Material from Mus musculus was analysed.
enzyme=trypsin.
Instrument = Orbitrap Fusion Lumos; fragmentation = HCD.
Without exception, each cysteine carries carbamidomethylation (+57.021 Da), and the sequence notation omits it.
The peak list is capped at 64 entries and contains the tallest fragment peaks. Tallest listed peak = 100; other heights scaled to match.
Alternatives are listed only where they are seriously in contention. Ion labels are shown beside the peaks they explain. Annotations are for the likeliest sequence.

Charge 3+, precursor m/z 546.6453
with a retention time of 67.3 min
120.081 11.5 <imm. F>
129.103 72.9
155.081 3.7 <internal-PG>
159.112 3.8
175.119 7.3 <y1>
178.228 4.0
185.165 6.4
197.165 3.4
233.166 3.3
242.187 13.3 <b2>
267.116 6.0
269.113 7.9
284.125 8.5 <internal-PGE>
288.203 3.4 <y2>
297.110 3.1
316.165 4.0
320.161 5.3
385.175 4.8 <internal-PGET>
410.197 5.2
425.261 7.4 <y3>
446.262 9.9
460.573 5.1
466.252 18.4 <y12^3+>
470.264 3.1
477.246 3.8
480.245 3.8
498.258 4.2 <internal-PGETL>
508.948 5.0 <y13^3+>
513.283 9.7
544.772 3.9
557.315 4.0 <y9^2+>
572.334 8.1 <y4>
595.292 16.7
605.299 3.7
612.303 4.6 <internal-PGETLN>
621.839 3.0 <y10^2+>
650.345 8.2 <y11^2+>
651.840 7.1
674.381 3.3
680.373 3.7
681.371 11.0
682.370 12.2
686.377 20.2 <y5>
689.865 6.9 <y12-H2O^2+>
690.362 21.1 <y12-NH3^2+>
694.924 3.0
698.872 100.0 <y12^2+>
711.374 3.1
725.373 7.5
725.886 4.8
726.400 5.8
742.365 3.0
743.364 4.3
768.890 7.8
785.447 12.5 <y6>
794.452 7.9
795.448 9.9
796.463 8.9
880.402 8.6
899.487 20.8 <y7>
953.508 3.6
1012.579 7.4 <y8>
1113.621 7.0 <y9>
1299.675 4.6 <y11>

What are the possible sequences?
LKPGETLNVNFHLR
Reliability: near certain, 99%